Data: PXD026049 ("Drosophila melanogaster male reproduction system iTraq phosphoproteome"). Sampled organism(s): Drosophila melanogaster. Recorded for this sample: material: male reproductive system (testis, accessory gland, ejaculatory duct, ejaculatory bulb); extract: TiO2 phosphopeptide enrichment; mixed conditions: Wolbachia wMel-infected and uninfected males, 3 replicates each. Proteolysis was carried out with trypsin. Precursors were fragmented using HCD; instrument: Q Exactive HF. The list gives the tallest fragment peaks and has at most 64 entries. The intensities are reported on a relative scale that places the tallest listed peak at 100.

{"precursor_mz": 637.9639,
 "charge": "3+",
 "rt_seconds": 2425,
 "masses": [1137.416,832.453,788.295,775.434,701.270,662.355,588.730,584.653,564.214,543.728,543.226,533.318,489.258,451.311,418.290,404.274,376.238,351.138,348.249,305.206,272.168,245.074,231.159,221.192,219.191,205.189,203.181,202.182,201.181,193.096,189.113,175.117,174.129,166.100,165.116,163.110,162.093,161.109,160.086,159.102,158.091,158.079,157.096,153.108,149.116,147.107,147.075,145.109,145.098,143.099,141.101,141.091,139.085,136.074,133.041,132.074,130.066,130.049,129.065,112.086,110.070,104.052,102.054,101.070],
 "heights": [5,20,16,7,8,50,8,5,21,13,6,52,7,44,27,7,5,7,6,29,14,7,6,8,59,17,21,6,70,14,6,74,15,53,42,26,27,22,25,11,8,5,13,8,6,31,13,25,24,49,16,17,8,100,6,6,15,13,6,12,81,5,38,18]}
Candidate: (+304.21)-LDELGYESHC(+57.02)NDR [99%]
Mods: an iTRAQ 8-plex tag on the N-terminus and carbamidomethylation on C10; Bond coverage: 9 of 12; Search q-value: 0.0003; Protein's organism: Drosophila melanogaster; Measured neutral mass: 1910.870 Da; Order not fixed by the main ion series: Y6-E7, C10-D12
Ion assignments: imm. E 102.05 | imm. H 110.07 | imm. R-NH3 112.09 | imm. C(cam) 133.04 | imm. Y 136.07 | y1-NH3 158.09 | y1 175.12 | whole tag 305.21 | y5++ 351.14 | b1 418.29 | b2 533.32 | y4 564.21 | b3 662.36 | y5 701.27 | b4 775.43 | y6 788.30 | b5 832.45 | y9 1137.42